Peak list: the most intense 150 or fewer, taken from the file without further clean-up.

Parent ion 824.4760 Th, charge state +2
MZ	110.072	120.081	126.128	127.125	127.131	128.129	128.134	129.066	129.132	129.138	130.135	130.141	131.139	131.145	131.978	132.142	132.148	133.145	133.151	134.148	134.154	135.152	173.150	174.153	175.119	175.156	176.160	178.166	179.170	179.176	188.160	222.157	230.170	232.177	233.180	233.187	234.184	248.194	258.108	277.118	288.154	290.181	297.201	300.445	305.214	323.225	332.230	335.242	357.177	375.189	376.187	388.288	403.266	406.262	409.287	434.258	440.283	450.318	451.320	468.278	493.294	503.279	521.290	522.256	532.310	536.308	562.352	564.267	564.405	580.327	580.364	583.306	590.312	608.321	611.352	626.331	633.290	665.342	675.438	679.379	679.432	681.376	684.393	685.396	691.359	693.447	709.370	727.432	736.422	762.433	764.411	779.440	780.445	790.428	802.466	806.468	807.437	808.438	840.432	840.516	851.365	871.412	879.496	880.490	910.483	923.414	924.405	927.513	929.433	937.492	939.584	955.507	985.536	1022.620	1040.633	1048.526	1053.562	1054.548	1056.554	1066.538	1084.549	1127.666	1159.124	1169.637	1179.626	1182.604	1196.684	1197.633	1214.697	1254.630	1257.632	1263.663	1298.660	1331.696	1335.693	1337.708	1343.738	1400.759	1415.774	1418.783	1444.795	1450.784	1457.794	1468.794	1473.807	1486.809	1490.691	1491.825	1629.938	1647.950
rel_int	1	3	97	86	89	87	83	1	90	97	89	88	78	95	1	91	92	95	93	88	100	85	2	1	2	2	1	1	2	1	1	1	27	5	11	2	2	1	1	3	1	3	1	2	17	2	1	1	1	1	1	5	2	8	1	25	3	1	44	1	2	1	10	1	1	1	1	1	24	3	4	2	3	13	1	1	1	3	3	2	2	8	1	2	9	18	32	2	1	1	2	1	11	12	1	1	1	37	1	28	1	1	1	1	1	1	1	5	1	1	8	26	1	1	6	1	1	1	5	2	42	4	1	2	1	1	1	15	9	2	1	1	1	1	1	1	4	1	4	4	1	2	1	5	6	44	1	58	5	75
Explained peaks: 451.32 [y1 +K(+304.21)]; 564.41 [y2 +L]; 693.45 [y3 +E]; 840.52 [y4 +F]; 939.58 [y5 +V]; 1040.63 [y6 +T]; 1127.67 [y7 +S]; 1214.70 [y8 +S]; 434.26 [b1 +(+304.21)-E]; 521.29 [b2 +S]; 608.32 [b3 +S]; 709.37 [b4 +T]; 808.44 [b5 +V]; 955.51 [b6 +F]; 1084.55 [b7 +E]; 1197.63 [b8 +L]; 675.44 [y3-H2O]; 1022.62 [y6-H2O]; 1196.68 [y8-H2O]; 503.28 [b2-H2O]; 590.31 [b3-H2O]; 691.36 [b4-H2O]; 790.43 [b5-H2O]; 937.49 [b6-H2O]; 1066.54 [b7-H2O]; 1179.63 [b8-H2O]; 406.26 [a1]; 493.29 [a2]; 580.33 [a3]; 681.38 [a4]; 780.45 [a5]; 927.51 [a6]; 1056.55 [a7]; 1169.64 [a8]; 1647.95 [parent]; 277.12 [int(FE)]; 288.15 [int(STV)]; 375.19 [int(SSTV)]; 376.19 [int(VFE)]; 120.08 [imm F]; 305.21 [whole tag]; 126.13 [reporter ion]; 127.13 [reporter ion]; 127.13 [reporter ion]; 128.13 [reporter ion]; 128.13 [reporter ion]; 129.13 [reporter ion]; 129.14 [reporter ion]; 130.14 [reporter ion]; 130.14 [reporter ion]; 131.14 [reporter ion]; 131.15 [reporter ion]; 132.14 [reporter ion]; 132.15 [reporter ion]; 133.15 [reporter ion]; 133.15 [reporter ion]; 134.15 [reporter ion]; 134.15 [reporter ion]; 135.15 [reporter ion]
Peptide call: (+304.21)-ESSTVFELK(+304.21) (confidence 0.99)
Molecular formula: C62[13C]14H124N12[15N]4O23
Theoretical neutral mass: 1646.9376 Da
Precursor error: -0.1 ppm
Intensity explained: 89%
Backbone bonds with an ion: 8 of 8
Observed mass: 1646.937 Da
Residues the ladder does not order: none

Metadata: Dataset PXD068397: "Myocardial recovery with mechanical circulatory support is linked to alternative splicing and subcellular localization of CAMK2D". This sample is of Homo sapiens origin. Cleaved with trypsin. Acquired on Q Exactive HF-X. Fragment m/z values are singly charged equivalents where a charge could be assigned, and as recorded otherwise.